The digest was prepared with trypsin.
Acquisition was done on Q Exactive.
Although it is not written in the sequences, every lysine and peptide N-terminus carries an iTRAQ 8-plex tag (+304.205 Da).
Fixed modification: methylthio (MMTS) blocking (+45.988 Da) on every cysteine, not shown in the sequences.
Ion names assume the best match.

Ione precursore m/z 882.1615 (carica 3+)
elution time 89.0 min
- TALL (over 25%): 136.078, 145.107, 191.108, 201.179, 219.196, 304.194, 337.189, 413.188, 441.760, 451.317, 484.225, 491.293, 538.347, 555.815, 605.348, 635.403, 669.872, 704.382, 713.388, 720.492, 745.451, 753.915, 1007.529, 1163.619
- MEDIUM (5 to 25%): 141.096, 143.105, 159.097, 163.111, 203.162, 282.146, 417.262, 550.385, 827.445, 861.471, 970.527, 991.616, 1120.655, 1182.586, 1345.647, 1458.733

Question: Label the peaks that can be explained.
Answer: y1+ +K 451.317; y2+ +V 550.385; y4+ +GI 720.492; y7+ +N(+0.98)GV 991.616; y8+ +E 1120.655; b5+ 745.451; b6++ +H 441.760; b7++ +V 491.293; b8++ +E 555.815; b9++ +V 605.348; b10++ +E 669.872; b11++ +S 713.388; b13++ +VE 827.445; b11-H2O++ 704.382; b12-H2O++ 753.915

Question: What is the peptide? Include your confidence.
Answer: AINAAHVEVESVEN(+0.98)GVGIVK (high, 90%)